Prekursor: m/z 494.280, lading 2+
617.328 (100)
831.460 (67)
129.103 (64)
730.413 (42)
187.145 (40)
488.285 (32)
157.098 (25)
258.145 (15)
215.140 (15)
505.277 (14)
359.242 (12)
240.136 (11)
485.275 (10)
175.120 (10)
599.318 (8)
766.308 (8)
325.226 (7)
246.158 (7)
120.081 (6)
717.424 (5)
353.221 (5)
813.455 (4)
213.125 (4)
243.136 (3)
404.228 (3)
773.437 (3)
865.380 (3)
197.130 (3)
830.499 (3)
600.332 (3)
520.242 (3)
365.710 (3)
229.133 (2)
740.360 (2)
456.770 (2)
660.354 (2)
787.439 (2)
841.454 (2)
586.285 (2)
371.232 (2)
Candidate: GVTLEELAR
How sure: 0.99
Other possibilities: none found
Mods: none; Theoretical neutral mass: 986.5397 Da; Matched intensity: 87%; Backbone bonds with an ion: 7 of 8; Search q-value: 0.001; Neutral mass: 986.545 Da
Labelled peaks:
617.328 (100) "y5"
831.460 (67) "y7"
129.103 (64) "a2"
730.413 (42) "y6"
187.145 (40) "internal TL-CO"
488.285 (32) "y4"
157.098 (25) "b2"
258.145 (15) "b3"
215.140 (15) "internal TL"
505.277 (14) "none"
359.242 (12) "y3"
240.136 (11) "b3-H2O"
485.275 (10) "parent-H2O^2"
175.120 (10) "y1"
599.318 (8) "y5-H2O"
766.308 (8) "none"
325.226 (7) "none"
246.158 (7) "y2"
120.081 (6) "none"
717.424 (5) "none"
353.221 (5) "b4-H2O"
813.455 (4) "y7-H2O"
213.125 (4) "none"
243.136 (3) "internal LE"
404.228 (3) "none"
773.437 (3) "none"
865.380 (3) "none"
197.130 (3) "internal TL-H2O"
830.499 (3) "none"
600.332 (3) "none"
520.242 (3) "none"
365.710 (3) "y6^2"
229.133 (2) "y2-NH3"
740.360 (2) "none"
456.770 (2) "none"
660.354 (2) "none"
787.439 (2) "none"
841.454 (2) "none"
586.285 (2) "none"
371.232 (2) "b4"
Probable second peptide in the scan: KFDEMDVLTQTR, 3+, precursor 494.92. Ions: y3 404.228, y4 505.277, b4 520.242, y6 717.424, b6 766.308, b7 865.380

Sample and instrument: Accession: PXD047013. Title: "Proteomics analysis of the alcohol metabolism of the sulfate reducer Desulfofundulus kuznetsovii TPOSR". The sample originates from Desulfofundulus sp. TPOSR. Cleaved with trypsin. Instrument: Orbitrap Exploris 480 (fragmentation by HCD).